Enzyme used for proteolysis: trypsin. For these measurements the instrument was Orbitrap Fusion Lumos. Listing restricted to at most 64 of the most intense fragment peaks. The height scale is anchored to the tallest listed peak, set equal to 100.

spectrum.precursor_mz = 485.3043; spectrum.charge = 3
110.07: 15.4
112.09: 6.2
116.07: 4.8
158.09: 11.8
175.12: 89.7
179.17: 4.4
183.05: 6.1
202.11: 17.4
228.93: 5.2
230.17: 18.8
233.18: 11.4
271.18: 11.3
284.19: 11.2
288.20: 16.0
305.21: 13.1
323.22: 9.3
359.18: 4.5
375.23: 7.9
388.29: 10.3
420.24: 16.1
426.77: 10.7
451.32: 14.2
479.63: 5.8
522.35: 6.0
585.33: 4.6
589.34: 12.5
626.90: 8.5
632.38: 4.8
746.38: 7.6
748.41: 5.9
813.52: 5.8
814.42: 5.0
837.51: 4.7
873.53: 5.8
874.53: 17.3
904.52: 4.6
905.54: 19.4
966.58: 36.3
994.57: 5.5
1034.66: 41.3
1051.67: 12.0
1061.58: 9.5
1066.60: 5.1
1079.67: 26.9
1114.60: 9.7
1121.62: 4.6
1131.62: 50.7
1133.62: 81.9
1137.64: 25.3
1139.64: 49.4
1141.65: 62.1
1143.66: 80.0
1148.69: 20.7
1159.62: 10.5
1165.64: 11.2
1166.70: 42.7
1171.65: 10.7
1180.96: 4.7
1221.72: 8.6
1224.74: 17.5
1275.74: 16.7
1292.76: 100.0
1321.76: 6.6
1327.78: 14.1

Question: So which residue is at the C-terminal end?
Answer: Arginine (R)

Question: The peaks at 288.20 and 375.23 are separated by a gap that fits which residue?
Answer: It works out to 87.03, which fits serine (S) (residue mass 87.03).

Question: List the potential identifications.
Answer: [+304.2071]-DK[+304.2071]NLSLR (99%)

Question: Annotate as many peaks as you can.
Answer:
y1	175.12
y2	288.20
y3	375.23
y6	1034.66
b1	420.24
b2++	426.77
b3	966.58
b4	1079.67
b5	1166.70
y1-NH3	158.09
y2-NH3	271.18
y5-NH3	585.33
b5-H2O	1148.69
a4	1051.67
prec-NH3+++	479.63
imm R-NH3	112.09
cleaved tag	305.21